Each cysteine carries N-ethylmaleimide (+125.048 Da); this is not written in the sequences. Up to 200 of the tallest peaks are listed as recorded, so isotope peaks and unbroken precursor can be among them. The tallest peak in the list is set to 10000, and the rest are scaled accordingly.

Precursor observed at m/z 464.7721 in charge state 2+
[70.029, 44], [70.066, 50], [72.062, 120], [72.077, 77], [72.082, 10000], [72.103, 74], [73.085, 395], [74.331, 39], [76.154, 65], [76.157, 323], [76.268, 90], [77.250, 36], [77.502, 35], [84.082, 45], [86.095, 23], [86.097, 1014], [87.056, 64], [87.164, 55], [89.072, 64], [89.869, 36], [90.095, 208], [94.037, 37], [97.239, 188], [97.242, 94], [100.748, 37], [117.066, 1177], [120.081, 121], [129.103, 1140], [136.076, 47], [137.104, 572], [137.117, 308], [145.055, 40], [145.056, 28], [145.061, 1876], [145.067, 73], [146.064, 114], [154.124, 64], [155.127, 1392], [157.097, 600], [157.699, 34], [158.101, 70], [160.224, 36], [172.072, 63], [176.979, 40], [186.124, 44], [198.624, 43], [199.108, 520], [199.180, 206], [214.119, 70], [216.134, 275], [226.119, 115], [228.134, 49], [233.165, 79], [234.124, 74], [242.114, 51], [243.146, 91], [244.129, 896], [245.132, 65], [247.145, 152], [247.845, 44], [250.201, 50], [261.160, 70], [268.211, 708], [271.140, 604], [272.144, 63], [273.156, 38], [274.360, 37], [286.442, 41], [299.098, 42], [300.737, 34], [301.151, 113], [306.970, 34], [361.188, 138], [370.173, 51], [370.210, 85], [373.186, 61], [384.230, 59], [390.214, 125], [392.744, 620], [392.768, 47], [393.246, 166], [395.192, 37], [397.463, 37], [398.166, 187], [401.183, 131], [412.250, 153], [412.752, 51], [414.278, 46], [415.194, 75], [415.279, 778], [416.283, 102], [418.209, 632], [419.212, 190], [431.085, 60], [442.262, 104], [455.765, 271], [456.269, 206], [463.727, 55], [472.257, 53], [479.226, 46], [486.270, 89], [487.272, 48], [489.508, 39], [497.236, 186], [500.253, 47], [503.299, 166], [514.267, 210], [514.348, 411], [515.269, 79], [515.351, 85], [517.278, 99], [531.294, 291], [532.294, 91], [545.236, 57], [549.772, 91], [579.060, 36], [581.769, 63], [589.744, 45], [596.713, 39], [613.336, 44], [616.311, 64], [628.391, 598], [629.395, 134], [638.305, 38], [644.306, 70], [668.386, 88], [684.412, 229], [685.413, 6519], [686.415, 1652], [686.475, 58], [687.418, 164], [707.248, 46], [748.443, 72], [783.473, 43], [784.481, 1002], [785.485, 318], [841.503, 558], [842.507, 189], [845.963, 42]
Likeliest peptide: SGVGNVFIK[Label:13C(6)15N(2)]
Confidence in the match: 0.99
Close rivals: nothing close
Mods: a heavy SILAC label on K9 | Formula: C36[13C]6H69N9[15N]2O12 | Calculated mass: 927.5269 Da | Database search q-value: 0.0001 | Source protein: Polyadenylate-binding protein (pAbp, P21187) | Measured neutral mass: 927.530 Da | Order not fixed by the main ion series: none
Fragment annotation: 72.082 (imm(V)), 685.413 (y6), 145.061 (b2), 686.415 (y6 isotope), 155.127 (y1), 117.066 (a2), 129.103 (int. GV-CO), 86.097 (imm(L/I)), 784.481 (y7), 244.129 (b3), 415.279 (y3), 268.211 (y2), 418.209 (int. GNVF), 392.744 (y7++), 271.140 (int. VGN), 157.097 (int. GV), 628.391 (y5), 841.503 (y8), 514.348 (y4), 73.085 (imm(V) isotope), 785.485 (y7 isotope), 137.117 (y1-H2O), 216.134 (a3), 455.765 (parent-H2O++), 514.267 (b6), 456.269 (parent-H2O++ isotope), 419.212 (int. GNVF isotope), 842.507 (y8 isotope), 398.166 (b5-NH3), 497.236 (b6-NH3), 393.246 (y7++ isotope), 687.418 (y6 2nd isotope), 247.145 (int. VF), 361.188 (int. NVF), 629.395 (y5 isotope), 120.081 (imm(F)), 226.119 (b3-H2O), 146.064 (b2 isotope), 301.151 (b4), 416.283 (y3 isotope), 486.270 (a6), 668.386 (y6-NH3), 370.210 (int. VGNV), 515.351 (y4 isotope), 515.269 (b6 isotope), 233.165 (int. FI-CO), 415.194 (b5), 261.160 (int. FI), 214.119 (int. NV), 158.101 (int. GV isotope), 644.306 (b7-NH3), 245.132 (b3 isotope), 87.056 (imm(N)), 172.072 (int. GN), 272.144 (int. VGN isotope), 384.230 (y7-NH3++), 250.201 (y2-H2O), 487.272 (a6 isotope), 186.124 (int. NV-CO), 273.156 (a4)

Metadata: Sampled organism(s): Drosophila melanogaster. Sample conditions: strain: S2R+; material: cells; silac mix: Hakai knockdown (heavy) vs lacZ control knockdown (light), forward. The protein sample was treated with trypsin for digestion. Spectra were recorded on Q Exactive Plus using HCD fragmentation.